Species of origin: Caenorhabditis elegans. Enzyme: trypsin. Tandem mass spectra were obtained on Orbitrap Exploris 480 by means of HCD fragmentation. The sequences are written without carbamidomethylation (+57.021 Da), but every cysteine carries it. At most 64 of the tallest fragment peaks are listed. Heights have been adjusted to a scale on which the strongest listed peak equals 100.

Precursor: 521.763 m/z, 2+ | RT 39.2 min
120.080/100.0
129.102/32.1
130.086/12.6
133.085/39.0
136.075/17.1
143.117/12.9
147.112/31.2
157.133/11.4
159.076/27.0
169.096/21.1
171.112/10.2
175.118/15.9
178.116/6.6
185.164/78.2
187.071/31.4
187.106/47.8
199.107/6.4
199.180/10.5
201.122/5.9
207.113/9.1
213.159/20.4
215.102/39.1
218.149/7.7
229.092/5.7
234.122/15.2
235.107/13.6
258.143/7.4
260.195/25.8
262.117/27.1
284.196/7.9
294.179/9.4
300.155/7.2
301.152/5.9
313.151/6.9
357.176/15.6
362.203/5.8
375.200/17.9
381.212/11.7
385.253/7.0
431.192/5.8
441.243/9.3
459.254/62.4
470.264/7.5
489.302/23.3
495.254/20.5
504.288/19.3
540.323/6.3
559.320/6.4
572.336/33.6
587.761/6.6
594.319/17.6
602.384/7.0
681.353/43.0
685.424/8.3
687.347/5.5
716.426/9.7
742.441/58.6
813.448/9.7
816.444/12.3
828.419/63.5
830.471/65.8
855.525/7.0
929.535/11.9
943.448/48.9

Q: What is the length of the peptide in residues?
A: Number of residues: 9.

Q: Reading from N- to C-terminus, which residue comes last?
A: Residue: lysine (K).

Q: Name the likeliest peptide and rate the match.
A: VDFSVNSFK, probability 0.99

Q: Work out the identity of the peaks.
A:
* 120.08 = immonium F
* 828.42 = y7+
* 943.45 = y8+
* 187.11 = a2+
* 681.35 = y6+
* 215.10 = b2+
* 129.10 = y1-H2O+
* 147.11 = y1+
* 495.25 = y4+
* 594.32 = y5+
* 130.09 = y1-NH3+
* 381.21 = y3+
* 294.18 = y2+
* 301.15 = int(SVN)
* 431.19 = b4-H2O+

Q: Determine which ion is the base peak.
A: m/z 120.080 is immonium F: the immonium ion of phenylalanine.

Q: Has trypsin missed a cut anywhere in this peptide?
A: None.

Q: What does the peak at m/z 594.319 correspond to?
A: m/z 594.319 is identified as y5+, representing the last 5 residues (VNSFK), charge 1+.

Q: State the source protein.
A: Protein unc-112 (unc-112, Q18685), residues 110 to 118.